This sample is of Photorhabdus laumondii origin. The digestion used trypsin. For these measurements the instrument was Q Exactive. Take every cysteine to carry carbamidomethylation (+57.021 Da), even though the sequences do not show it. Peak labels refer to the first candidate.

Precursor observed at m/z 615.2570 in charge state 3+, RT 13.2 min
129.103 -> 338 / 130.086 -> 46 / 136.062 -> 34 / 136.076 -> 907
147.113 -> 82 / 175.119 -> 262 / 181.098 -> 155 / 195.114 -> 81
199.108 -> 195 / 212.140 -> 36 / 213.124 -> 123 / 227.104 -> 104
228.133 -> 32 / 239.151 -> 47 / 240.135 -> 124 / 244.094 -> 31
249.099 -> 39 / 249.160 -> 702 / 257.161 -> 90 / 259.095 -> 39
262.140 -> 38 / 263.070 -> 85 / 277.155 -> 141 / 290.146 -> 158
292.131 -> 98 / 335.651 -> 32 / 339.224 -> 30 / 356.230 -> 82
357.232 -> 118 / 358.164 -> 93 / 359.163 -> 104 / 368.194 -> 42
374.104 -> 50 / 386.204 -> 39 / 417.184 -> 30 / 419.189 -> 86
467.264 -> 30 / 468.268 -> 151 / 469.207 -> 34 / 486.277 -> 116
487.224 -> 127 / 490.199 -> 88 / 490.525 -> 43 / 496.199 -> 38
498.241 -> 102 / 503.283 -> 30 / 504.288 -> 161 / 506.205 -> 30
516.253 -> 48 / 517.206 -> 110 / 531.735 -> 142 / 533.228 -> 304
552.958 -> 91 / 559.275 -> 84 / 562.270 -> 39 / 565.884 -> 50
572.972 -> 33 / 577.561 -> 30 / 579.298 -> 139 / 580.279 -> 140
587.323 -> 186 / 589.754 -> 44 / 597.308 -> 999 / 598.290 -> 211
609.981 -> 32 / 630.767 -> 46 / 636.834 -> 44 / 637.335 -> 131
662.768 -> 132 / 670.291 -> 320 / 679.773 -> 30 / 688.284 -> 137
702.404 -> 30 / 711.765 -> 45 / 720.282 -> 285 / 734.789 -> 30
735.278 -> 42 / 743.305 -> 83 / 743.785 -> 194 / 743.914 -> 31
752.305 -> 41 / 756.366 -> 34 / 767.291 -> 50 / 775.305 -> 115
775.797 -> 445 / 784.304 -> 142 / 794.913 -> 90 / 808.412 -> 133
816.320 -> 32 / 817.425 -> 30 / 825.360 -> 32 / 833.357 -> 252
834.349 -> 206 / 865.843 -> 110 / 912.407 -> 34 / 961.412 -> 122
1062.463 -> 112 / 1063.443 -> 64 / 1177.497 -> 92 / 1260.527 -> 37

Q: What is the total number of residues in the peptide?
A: Number of residues: 14.

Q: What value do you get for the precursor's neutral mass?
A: Multiplying (m/z − 1.00728) by 3 gives a neutral mass of 1842.749 Da.

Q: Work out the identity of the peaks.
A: y1 +R 175.12, y2 +D 290.15, y3 +E 419.19, y4 +N 533.23, y5 +H 670.29, y5++ 335.65, y6 +Y 833.36, y6++ 417.18, y7 +Q 961.41, y8 +T 1062.46, y8++ 531.74, y9 +D 1177.50, y10++ +M[+15.9949] 662.77, y11++ +D 720.28, y12++ +Q 784.30, y13++ +Y 865.84, y13+++ 577.56, b2 +IY 277.16, y6-NH3 816.32, y10-CH4SO 1260.53, y10-CH4SO++ 630.77, y11-CH4SO++ 688.28, y11-NH3++ 711.77, y12-CH4SO++ 752.31, y12-H2O++ 775.31, y12-NH3++ 775.80, a2 249.16, int. QD 244.09, int. DM[+15.9949] 263.07, int. YQ 292.13, immonium Y 136.08, y6 13C 834.35

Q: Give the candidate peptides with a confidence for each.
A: IYQDM[+15.9949]DTQYHNEDR
Estimated probability: 99%